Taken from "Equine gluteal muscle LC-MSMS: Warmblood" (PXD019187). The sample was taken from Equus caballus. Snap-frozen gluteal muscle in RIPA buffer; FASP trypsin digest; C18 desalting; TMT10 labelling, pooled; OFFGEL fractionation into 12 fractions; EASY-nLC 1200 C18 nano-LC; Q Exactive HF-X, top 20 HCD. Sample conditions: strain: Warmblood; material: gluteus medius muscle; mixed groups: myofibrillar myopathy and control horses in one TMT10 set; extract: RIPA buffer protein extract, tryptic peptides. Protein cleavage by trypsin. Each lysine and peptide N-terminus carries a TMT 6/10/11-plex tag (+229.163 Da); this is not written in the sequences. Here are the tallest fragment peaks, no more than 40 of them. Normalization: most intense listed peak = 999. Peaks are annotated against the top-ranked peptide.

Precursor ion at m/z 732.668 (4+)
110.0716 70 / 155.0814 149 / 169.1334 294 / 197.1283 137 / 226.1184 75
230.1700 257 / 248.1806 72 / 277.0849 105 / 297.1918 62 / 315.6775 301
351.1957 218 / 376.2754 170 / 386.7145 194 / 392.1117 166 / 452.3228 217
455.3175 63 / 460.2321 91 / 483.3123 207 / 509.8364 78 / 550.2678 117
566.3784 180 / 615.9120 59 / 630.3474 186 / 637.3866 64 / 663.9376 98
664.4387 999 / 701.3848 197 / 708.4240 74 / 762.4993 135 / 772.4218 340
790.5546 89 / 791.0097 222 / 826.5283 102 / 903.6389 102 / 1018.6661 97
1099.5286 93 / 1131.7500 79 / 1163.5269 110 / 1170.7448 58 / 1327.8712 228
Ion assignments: 376.2754 (y1), 790.5546 (y3), 903.6389 (y4), 452.3228 (y4^2), 1018.6661 (y5), 509.8364 (y5^2), 1131.7500 (y6), 566.3784 (y6^2), 615.9120 (y7^2), 1327.8712 (y8), 664.4387 (y8^2), 762.4993 (y10^2), 791.0097 (y11^2), 826.5283 (y12^2), 483.3123 (b3), 630.3474 (b4), 701.3848 (b5), 772.4218 (b6), 1163.5269 (b9), 637.3866 (b5-64), 708.4240 (b6-64), 1099.5286 (b9-64), 455.3175 (a3), 155.0814 (internal GP), 169.1334 (internal PV-28), 197.1283 (internal PV), 226.1184 (internal AGP), 277.0849 (internal M(+15.99)E), 392.1117 (internal M(+15.99)ED), 230.1700 (intact tag)
Peptide matches:
* GPVM(+15.99)AAM(+15.99)EDLAGPVPVLDLGKK | 99%
Chemical formula: C122[13C]12H226N27[15N]3O37S2; Bond coverage: 15 of 21; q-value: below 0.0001; Measured neutral mass: 2926.643 Da; Residues the ladder does not order: G1-V3, M7-D9, P13-V14, G20-K21